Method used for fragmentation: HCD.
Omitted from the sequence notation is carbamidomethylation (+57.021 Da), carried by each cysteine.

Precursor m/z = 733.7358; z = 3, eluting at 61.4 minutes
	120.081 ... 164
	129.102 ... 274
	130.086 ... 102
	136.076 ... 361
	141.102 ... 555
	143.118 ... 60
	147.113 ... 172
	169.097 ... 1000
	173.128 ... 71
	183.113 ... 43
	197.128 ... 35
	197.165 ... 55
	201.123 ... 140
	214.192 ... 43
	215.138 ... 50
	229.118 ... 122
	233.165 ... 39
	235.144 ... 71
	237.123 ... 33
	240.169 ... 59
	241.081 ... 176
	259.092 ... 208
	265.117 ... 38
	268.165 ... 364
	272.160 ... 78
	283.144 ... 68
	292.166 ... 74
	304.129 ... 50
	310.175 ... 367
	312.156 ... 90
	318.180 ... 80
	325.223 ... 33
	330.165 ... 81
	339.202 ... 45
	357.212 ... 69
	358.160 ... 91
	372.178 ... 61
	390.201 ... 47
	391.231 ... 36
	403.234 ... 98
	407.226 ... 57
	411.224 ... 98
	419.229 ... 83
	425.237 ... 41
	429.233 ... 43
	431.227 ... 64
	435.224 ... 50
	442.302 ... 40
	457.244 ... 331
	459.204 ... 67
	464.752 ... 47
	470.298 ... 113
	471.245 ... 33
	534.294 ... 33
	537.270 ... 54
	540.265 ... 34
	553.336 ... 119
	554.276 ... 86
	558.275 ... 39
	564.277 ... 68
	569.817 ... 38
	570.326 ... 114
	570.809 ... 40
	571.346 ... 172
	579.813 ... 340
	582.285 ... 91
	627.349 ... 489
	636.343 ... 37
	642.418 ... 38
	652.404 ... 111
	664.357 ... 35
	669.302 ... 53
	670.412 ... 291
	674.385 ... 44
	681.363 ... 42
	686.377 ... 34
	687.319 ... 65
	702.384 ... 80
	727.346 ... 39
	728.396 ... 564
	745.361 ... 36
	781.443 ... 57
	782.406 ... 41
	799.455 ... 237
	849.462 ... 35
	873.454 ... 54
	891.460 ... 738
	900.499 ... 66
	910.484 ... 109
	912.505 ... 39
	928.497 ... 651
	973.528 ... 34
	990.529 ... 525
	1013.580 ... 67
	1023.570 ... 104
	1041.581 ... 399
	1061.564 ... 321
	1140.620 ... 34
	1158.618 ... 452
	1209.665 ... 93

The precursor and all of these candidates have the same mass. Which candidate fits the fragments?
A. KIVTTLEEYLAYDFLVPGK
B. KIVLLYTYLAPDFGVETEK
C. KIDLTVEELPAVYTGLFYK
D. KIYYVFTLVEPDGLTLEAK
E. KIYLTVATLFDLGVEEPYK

KIDLTVEELPAVYTGLFYK, candidate C. A count of matched b and y ions gives 2 for A, 1 for B, 21 for C, 1 for D and 3 for E.

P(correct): 0.99
Fragment matches: 147.113: y1; 310.175: y2; 457.244: y3; 570.326: y4; 627.349: y5; 728.396: y6; 891.460: y7; 990.529: y8; 1061.564: y9; 1158.618: y10; 579.813: y10^2; 357.212: b3; 470.298: b4; 571.346: b5; 670.412: b6; 799.455: b7; 928.497: b8; 464.752: b8^2; 1041.581: b9; 569.817: b10^2; 1209.665: b11; 129.102: y1-H2O; 130.086: y1-NH3; 292.166: y2-H2O; 873.454: y7-H2O; 570.809: y10-H2O^2; 339.202: b3-H2O; 553.336: b5-H2O; 652.404: b6-H2O; 781.443: b7-H2O; 910.484: b8-H2O; 1023.570: b9-H2O; 214.192: a2; 442.302: a4; 642.418: a6; 900.499: a8; 1013.580: a9; 141.102: int(PA-CO); 169.097: int(PA); 173.128: int(TV-CO); 183.113: int(TV-H2O); 197.128: int(LT-H2O); 201.123: int(TV); 215.138: int(LT); 229.118: int(ID); 237.123: int(YT-CO); 241.081: int(EE-H2O); 259.092: int(EE); 265.117: int(YT); 268.165: int(PAV); 272.160: int(TGL); 312.156: int(DLT-H2O); 318.180: int(GLF); 330.165: int(DLT); 358.160: int(VEE); 372.178: int(EEL); 411.224: int(ELPA); 419.229: int(TGLF); 429.233: int(DLTV); 431.227: int(PAVY); 435.224: int(AVYT); 459.204: int(TVEE); 471.245: int(VEEL); 120.081: imm(F); 136.076: imm(Y)